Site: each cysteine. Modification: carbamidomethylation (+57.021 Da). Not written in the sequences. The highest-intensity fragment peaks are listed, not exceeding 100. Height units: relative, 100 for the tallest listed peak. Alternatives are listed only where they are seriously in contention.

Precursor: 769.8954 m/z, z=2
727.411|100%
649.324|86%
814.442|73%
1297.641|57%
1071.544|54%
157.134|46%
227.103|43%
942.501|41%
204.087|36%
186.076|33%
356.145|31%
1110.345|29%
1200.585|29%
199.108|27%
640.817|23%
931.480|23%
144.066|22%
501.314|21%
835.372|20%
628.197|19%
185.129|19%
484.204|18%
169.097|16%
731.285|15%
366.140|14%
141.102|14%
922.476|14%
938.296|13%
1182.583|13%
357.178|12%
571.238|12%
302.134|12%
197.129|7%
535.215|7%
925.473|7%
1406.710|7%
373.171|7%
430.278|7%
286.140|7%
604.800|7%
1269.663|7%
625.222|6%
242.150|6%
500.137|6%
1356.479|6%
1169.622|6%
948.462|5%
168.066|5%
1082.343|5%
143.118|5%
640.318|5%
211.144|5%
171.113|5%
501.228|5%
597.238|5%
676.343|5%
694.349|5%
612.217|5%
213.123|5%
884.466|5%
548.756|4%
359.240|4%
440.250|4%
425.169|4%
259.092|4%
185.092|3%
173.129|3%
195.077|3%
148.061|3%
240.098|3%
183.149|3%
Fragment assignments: {"y7": 727.411, "y12 2+": 649.324, "y8": 814.442, "y12": 1297.641, "y10": 1071.544, "internal PE": 227.103, "y9": 942.501, "internal PEE": 356.145, "y11": 1200.585, "internal PE-CO": 199.108, "y12-NH3 2+": 640.817, "y5": 501.314, "y2-H2O": 185.129, "internal PEEQ": 484.204, "y11-H2O": 1182.583, "internal PEEQS": 571.238, "y9-NH3": 925.473, "y4": 430.278, "b3": 242.150, "internal GL-CO": 143.118, "y12-H2O 2+": 640.318, "internal LP": 211.144, "internal GL": 171.113, "y3": 359.240, "internal EE": 259.092, "internal SP": 185.092, "internal LP-CO": 183.149}
Ranked matches:
* AGLPEEQSPEAARLA: almost certain, 99%
Modifications: none; Formula: C65H107N19O24; Precursor mass error: +1.7 ppm; Bond coverage: 9 of 14; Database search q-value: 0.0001; Protein match: Suppressor of cytokine signaling 2 (Socs2, O35717); Protein positions: 23-37; Neutral mass: 1537.776 Da; Order not fixed by the main ion series: A1-L3, P9-E10, R13-A15

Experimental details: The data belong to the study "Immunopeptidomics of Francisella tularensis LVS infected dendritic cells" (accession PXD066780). Enzyme: none (no digestion step). Recorded on Q Exactive.